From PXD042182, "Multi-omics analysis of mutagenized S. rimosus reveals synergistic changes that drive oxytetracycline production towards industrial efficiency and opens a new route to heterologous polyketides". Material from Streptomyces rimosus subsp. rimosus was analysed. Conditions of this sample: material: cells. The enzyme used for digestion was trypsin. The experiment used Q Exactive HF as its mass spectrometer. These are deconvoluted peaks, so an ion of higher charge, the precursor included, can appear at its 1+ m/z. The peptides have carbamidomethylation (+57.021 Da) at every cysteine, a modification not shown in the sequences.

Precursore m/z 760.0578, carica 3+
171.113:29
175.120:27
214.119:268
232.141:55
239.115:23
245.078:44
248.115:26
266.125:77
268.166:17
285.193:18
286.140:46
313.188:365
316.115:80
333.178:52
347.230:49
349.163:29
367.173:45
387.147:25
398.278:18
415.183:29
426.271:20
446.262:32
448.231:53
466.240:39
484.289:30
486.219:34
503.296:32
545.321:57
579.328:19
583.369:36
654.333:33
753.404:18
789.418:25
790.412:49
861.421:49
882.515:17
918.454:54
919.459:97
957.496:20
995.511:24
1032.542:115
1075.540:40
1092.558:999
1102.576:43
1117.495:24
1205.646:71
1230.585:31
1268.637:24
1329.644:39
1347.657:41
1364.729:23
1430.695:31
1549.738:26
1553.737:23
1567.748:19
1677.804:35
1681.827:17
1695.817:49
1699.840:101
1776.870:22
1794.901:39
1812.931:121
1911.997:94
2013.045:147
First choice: AGHTVIGYDRNPDLADVHSLK
Certainty: firm, 99%
Modifications: none
Formula: C99H156N30O32
Calculated mass: 2277.1502 Da
Precursor mass error: +0.6 ppm
Explained intensity: 26%
Bond coverage: 9 of 20
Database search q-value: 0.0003
Measured neutral mass: 2277.152 Da
Order not fixed by the main ion series: A1-H3, G7-D9, R10-D13, L14-D16, S19-K21
Labelled peaks:
347.230	y(3)
484.289	y(4)
882.515	y(8)
1364.729	y(12)
1699.840	y(15)
1812.931	y(16)
1911.997	y(17)
2013.045	y(18)
266.125	b(3)
367.173	b(4)
466.240	b(5)
579.328	b(6)
1695.817	b(16)
1794.901	b(17)
1681.827	y(15)-H2O
248.115	b(3)-H2O
349.163	b(4)-H2O
448.231	b(5)-H2O
1677.804	b(16)-H2O
1776.870	b(17)-H2O
286.140	int ADV
415.183	int DLAD